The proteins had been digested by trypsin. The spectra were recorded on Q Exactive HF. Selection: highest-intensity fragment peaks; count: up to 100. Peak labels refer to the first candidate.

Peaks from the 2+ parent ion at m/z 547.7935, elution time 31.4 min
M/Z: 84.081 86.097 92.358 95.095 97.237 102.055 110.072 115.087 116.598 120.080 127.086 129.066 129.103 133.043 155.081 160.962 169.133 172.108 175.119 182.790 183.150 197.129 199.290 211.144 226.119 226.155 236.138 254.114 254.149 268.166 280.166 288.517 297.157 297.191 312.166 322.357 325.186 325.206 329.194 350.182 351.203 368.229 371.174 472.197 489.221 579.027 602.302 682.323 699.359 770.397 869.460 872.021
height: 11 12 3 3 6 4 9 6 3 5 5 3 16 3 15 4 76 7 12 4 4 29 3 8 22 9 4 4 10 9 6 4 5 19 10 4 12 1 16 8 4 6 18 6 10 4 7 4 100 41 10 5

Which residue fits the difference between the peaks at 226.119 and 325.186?
Spacing 99.067 -> valine (V), residue mass 99.068.

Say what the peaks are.
175.12 [y1], 329.19 [y3], 489.22 [y4], 602.30 [y5], 699.36 [y6], 350.18 [y6 2+], 770.40 [y7], 869.46 [y8], 129.07 [b2], 226.12 [b3], 325.19 [b4], 312.17 [y3-NH3], 472.20 [y4-NH3], 682.32 [y6-NH3], 297.19 [a4], 127.09 [int(GP-CO)], 155.08 [int(GP)], 169.13 [int(PV-CO)], 183.15 [int(PL-CO)], 197.13 [int(PV)], 211.14 [int(PL)], 254.15 [int(GPV)], 268.17 [int(PVA)], 371.17 [int(PLC[Carbamidomethyl])], 86.10 [immonium L/I], 133.04 [immonium C(cam)]

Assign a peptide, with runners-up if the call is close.
AGPVAPLC[Carbamidomethyl]PGR 99%